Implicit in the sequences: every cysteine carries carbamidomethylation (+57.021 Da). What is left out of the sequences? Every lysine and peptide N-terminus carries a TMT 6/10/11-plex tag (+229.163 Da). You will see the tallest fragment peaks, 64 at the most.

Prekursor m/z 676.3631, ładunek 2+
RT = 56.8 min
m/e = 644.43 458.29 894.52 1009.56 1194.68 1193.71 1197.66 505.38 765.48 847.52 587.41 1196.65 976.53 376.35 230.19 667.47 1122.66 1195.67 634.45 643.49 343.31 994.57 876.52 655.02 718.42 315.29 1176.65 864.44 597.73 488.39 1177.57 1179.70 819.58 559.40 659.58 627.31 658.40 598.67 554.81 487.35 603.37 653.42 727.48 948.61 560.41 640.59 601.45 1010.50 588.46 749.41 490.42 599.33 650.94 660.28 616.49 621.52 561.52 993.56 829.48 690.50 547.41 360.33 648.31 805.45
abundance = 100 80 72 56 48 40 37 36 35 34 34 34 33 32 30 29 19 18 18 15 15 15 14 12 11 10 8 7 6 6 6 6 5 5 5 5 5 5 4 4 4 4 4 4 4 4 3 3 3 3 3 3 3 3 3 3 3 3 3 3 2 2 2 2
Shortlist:
* IDEMEEK 99%
Mods: only the fixed ones | Calculated monoisotopic mass: 1350.7107 Da | Mass error: +0.7 ppm | Intensity explained: 53% | Cleavages seen: 6 of 6 | Species: Homo sapiens | Residues whose order the peaks leave open: none
Ions assigned: {"a1": 315.29, "b1": 343.31, "y1": 376.35, "b2": 458.29, "y2-H2O": 487.35, "y2-NH3": 488.39, "y2": 505.38, "a3": 559.40, "b3": 587.41, "b3 iso1": 588.46, "y3-H2O": 616.49, "y3": 634.45, "precursor-H2O(2+)": 667.47, "a4": 690.50, "b4": 718.42, "y4": 765.48, "a5": 819.58, "b5-H2O": 829.48, "b5": 847.52, "y5-H2O": 876.52, "y5": 894.52, "a6": 948.61, "b6": 976.53, "y6": 1009.56, "y6 iso1": 1010.50}

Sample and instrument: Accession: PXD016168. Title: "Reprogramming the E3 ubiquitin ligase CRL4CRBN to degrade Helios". Derived from Homo sapiens. Sample details: run type: fraction series; strain: Jurkat; material: cells; health: T-cell acute lymphoblastic leukemia cell line; time: 4 hours; tmt channels: vehicle (DMSO) x3, ALV1 1 µM, ALV2 1 µM; fraction: 14. Cleaved with trypsin. Spectra were recorded on Orbitrap Fusion Lumos using CID fragmentation. MS2 resolution: low (0.5 m/z tolerance).